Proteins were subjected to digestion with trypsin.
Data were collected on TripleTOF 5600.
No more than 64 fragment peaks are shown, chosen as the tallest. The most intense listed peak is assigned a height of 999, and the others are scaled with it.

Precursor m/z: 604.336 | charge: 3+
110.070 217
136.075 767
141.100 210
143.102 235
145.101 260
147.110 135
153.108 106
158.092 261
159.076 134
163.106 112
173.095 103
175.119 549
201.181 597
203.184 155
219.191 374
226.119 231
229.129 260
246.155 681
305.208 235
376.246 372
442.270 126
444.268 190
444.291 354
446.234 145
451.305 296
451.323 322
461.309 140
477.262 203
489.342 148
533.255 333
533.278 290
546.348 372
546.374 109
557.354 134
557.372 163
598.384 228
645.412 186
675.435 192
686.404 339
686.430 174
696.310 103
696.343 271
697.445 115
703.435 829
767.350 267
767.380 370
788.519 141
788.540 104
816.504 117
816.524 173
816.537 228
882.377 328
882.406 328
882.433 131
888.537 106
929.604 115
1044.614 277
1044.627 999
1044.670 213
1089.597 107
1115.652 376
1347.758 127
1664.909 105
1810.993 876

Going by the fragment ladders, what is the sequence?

The 3+ precursor at m/z 604.336 corresponds to a neutral mass of 1809.986 Da.

y series, read from the C-terminus, beginning at water plus a proton (19.018):
y1 175.119: +156.101 = R
y2 246.155: +71.036 = A
y4 446.234: +200.079 = maybe A + E; order not shown
y5 533.278: +87.044 = S
y6 696.343: +163.065 = Y
y7 767.380: +71.037 = A
y8 882.406: +115.026 = D
Intact peptide (MH+) less the final y ion: 928.59 = residues left unassigned

b fragments, read from the N-terminus, starting with one proton (1.007):
b1 461.309: +460.302 = R with the terminal +304.21
b3 703.435: +242.126 = maybe E + L/I; order not shown
b4 816.524: +113.089 = L/I
b5 929.604: +113.080 = L/I
b6 1044.627: +115.023 = D
b7 1115.652: +71.025 = A

Sequence with mass gaps: (itraq8)-R{242.126}LLDAYS{200.079}AR. L is written for L/I.

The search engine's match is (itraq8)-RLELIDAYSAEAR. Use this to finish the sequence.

LE accounts for the 242.126 gap (calc. 242.127).
AE accounts for the 200.079 gap (calc. 200.080).
Peptide mass: 1809.989 Da (calculated).

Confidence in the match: 99%
Marked peaks: 136.075 (immonium Y) | 158.092 (y1-17) | 159.076 (internal SA) | 175.119 (y1) | 229.129 (y2-17) | 246.155 (y2) | 446.234 (y4) | 461.309 (b1) | 533.278 (y5) | 557.372 (b2-17) | 675.435 (a3) | 686.404 (b3-17) | 696.343 (y6) | 703.435 (b3) | 767.380 (y7) | 816.524 (b4) | 882.406 (y8) | 929.604 (b5) | 1044.627 (b6) | 1115.652 (b7) | 1347.758 (b9-18) | 1810.993 (prec)